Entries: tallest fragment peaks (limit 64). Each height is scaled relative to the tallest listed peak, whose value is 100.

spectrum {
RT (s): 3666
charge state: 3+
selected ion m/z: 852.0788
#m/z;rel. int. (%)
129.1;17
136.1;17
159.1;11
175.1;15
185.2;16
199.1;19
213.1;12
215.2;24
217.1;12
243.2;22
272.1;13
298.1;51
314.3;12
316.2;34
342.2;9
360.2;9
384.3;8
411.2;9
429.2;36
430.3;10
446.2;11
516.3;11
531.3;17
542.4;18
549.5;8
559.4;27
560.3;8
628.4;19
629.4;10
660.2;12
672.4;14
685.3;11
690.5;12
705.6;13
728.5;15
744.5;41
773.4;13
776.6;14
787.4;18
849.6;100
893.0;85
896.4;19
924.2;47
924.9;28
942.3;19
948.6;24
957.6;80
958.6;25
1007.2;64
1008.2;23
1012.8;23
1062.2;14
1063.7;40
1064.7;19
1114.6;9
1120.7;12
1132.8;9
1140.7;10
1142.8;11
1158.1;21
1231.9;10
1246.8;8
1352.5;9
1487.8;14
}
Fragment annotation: 175.1 y1 +R; 559.4 y5; 672.4 y6 +L; 787.4 y7 +D; 1140.7 y10 +ESH; 849.6 y15²⁺; 957.6 y17²⁺ +SE; 1007.2 y18²⁺ +V; 1063.7 y19²⁺ +I; 217.1 b2 +DT; 316.2 b3 +V; 429.2 b4 +I; 542.4 b5 +I; 728.5 b7 +VS; 942.3 b17²⁺; 948.6 y17-H2O²⁺; 199.1 b2-H2O; 298.1 b3-H2O; 411.2 b4-H2O; 430.3 b4+i; 560.3 y5+i
Hits: {"DTVIIVSEPSEDEESHDLPSVTR": "99%"}
PTMs: none | Formula: C107H172N28O44 | Calculated mass: 2553.2082 Da | Mass error: +2.5 ppm | Share of listed intensity explained: 46% | Bond coverage: 12 of 22 | Protein: SWI/SNF-related matrix-associated actin-dependent regulator of chromatin subfamily A containing DEAD/H box 1 (Smarcad1, Q04692) | Residues: 118-140 | Order taken from the database: D1-T2, P9-E13, E14-H16, P19-T22

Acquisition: The specimen is from Mus musculus. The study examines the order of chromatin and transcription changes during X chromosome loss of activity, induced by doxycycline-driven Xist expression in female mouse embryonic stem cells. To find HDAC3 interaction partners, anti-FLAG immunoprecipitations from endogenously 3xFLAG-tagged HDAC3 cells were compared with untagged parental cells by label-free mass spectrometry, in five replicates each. The sample: strain: TX1072 female embryonic stem cell line or derived clone; material: embryonic stem cell nuclear extract; extract: anti-FLAG immunoprecipitation, on-bead digest. Peptides were produced with trypsin as the protease. The instrument was Orbitrap Fusion, and the fragmentation method was HCD. The fragment scans are low resolution (about ±0.5 m/z).